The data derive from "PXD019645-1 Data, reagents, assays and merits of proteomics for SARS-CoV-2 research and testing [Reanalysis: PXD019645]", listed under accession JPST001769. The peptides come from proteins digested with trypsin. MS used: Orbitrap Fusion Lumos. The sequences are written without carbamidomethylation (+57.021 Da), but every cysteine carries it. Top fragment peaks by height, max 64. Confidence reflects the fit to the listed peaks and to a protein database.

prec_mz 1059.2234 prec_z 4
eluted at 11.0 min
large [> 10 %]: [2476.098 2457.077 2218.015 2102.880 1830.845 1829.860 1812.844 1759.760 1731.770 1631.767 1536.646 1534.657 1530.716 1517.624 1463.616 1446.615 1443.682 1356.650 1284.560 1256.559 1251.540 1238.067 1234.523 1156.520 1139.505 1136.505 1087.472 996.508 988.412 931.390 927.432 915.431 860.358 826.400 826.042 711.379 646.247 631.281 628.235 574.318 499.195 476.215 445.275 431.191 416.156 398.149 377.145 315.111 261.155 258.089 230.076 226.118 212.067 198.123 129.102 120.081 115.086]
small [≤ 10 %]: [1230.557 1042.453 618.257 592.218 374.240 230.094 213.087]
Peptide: DNFVQNDFRDPDAPQPCGTTEPTTSSSLCGIDHEALNK, almost certain, 99%
Modified residues: only the fixed ones
Formula: C176H269N51O67S2
Matched intensity: 72%
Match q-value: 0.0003
Observed mass: 4232.864 Da
Stretches of unproven order: D1-N2, Q5-R9, P11-D12, P14-Q15, P16-C17, G18-E21, P22-T23, S27-L28, G30-I31, N37-K38
Ions assigned: {"230.076": "b2", "1463.616": "b12", "377.145": "b3", "1156.520": "y10", "1534.657": "b13", "646.247": "int PCGTTE", "226.118": "int PQ", "1251.540": "b10", "711.379": "y6", "996.508": "y9", "915.431": "y17++", "258.089": "int PC", "826.400": "y7", "120.081": "imm F", "445.275": "y4", "261.155": "y2", "1136.505": "b9", "2218.015": "y21", "1443.682": "y13", "416.156": "int PCGT", "1731.770": "a15", "315.111": "int PCG", "1759.760": "b15", "1238.067": "y23++", "1530.716": "y14", "2457.077": "y23-H2O", "574.318": "y5", "1139.505": "y10-NH3", "212.067": "b2-H2O", "1356.650": "y12", "198.123": "int PQ-CO", "1829.860": "y17", "1234.523": "b10-NH3", "129.102": "y1-H2O", "1517.624": "b13-NH3", "1812.844": "y17-NH3", "476.215": "b4", "1631.767": "y15", "230.094": "int PC-CO", "374.240": "y3", "213.087": "int DP"}